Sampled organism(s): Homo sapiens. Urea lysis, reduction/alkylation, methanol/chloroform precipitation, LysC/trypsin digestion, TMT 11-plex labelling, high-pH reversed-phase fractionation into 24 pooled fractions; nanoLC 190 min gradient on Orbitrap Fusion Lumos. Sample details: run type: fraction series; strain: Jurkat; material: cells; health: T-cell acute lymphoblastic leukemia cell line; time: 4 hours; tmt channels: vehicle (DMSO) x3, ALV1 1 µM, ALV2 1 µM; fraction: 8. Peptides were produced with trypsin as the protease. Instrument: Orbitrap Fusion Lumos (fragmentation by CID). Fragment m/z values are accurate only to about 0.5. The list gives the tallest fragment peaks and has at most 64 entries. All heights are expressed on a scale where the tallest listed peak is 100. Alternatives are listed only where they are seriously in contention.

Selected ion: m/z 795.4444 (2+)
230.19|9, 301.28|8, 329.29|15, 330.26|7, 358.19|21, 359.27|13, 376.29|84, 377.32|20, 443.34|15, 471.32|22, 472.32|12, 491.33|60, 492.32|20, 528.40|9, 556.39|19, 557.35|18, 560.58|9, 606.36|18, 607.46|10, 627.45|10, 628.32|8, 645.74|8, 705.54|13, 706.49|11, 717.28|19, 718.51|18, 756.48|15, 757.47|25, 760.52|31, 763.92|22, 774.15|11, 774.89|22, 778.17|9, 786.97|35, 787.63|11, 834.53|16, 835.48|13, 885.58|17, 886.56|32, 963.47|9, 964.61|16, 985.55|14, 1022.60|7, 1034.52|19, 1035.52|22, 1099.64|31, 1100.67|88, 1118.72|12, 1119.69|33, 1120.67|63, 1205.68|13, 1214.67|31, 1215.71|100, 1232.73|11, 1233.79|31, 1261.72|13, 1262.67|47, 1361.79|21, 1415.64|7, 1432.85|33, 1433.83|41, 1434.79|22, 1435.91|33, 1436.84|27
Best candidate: [+229.1629]-VGGLAEEVDDK[+229.1629], almost certain
Modifications: a TMT 6/10/11-plex tag on the N-terminus and a TMT 6/10/11-plex tag on K11
Formula: C63[13C]8H118N14[15N]2O24
Calculated mass: 1588.8714 Da
Share of listed intensity explained: 31%
Organism: Homo sapiens
Peptide ends: one end was not made by the enzyme
Ion assignments:
ion	m/z
a_1	301.28
b_1	329.29
a_2 or y_1-H2O	358.19
y_1	376.29
y_1 M+1	377.32
b_3	443.34
y_2	491.33
y_2 M+1	492.32
a_4	528.40
b_4	556.39
y_3	606.36
b_5	627.45
y_4	705.54
b_6	756.48
y_5	834.53
b_7	885.58
y_6	963.47
y_7	1034.52
b_9	1099.64
b_10	1214.67
y_10	1261.72